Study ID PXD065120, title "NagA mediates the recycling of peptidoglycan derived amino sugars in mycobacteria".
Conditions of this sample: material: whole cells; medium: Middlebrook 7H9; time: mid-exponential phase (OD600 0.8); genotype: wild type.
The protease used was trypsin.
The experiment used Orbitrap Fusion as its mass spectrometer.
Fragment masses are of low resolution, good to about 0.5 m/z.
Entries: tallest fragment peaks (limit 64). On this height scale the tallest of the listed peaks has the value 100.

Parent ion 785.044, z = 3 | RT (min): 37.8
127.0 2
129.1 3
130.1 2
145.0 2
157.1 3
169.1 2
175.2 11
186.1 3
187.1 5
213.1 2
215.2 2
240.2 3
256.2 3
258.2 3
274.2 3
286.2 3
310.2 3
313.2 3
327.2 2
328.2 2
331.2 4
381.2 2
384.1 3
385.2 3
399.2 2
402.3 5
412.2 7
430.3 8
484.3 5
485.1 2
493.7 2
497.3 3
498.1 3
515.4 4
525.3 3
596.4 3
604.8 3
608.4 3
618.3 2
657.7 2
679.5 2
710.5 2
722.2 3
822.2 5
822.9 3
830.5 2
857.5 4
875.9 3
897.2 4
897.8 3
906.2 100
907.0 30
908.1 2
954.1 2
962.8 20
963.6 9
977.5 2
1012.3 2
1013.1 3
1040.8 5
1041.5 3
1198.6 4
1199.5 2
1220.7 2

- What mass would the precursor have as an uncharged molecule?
  2352.110 Da, which is the difference m/z − 1.00728 multiplied by 3.

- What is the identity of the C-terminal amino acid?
  Arginine [R].

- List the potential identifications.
  1. GSEGVIPAAEQVPGERYEHGDR | 99%

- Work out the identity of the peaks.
  175.2 y1; 484.3 y4; 857.5 y15(2+); 906.2 y16(2+); 962.8 y17(2+); 1012.3 y18(2+); 1040.8 y19(2+); 145.0 b2; 274.2 b3; 331.2 b4; 430.3 b5; 1198.6 y10-NH3; 256.2 b3-H2O; 313.2 b4-H2O; 525.3 b6-H2O; 402.3 a5; 515.4 a6; 485.1 y4 13C; 1199.5 y10-NH3 13C

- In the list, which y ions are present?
  y1, y4, y15, y16, y17, y18 and y19.

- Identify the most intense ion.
  The peak at m/z 906.2 comes from y16(2+), that is, the last 16 residues (PAAEQVPGERYEHGDR), charge 2+.